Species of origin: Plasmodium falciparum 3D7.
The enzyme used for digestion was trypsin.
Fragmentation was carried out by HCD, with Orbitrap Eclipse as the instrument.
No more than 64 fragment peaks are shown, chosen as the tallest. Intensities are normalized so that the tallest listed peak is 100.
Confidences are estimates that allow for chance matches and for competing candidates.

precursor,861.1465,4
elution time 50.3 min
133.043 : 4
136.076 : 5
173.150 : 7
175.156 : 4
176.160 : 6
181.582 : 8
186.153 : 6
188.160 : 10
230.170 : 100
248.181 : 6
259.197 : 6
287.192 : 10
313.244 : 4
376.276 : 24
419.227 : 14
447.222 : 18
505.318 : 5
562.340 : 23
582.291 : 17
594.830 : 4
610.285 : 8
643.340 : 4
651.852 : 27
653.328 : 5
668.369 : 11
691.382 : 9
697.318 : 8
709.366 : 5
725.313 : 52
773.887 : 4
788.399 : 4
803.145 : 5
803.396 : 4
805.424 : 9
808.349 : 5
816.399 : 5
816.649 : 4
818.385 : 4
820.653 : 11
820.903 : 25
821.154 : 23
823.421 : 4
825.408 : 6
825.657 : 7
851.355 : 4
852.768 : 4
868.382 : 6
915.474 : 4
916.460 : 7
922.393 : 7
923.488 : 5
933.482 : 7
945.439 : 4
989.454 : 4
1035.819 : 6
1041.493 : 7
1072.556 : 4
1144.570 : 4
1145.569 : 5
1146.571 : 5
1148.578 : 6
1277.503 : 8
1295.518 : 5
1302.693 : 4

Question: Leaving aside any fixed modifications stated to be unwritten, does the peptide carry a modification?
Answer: Yes, the peptide bears a TMT 6/10/11-plex tag on the N-terminus, carbamidomethylation on C2, oxidation on M5, phosphorylation on S8, a TMT 6/10/11-plex tag on K11 and a TMT 6/10/11-plex tag on K23.

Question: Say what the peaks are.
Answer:
376.28  y1 +K(tmt)
505.32  y2 +E
562.34  y3 +G
691.38  y4 +E
805.42  y5 +N
933.48  y6 +Q
594.83  y8²⁺ +VR
1302.69  y9 +N
651.85  y9²⁺
709.37  y10²⁺ +D
773.89  y11²⁺ +E
823.42  y12²⁺ +V
668.37  y13³⁺ +K(tmt)
287.19  b1 +(tmt)-G
447.22  b2 +C(cam)
610.29  b3 +Y
725.31  b4 +D
788.40  y5-NH3
915.47  y6-H2O
916.46  y6-NH3
1072.56  y7-NH3
643.34  y9-NH3²⁺
808.35  b5-CH4SO
922.39  b6-CH4SO
259.20  a1
419.23  a2
582.29  a3
697.32  a4
133.04  imm C(cam)
136.08  imm Y
230.17  whole tag

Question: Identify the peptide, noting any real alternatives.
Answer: (tmt)-GC(cam)YDM(ox)NGS(ph)NDK(tmt)VEDNVRQNEGEK(tmt), 0.99

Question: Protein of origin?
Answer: Negative elongation factor A, putative (PF3D7_0713800, Q8IBV9), residues 10 to 32.

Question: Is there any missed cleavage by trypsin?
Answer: 2 in total, after K11 and R17.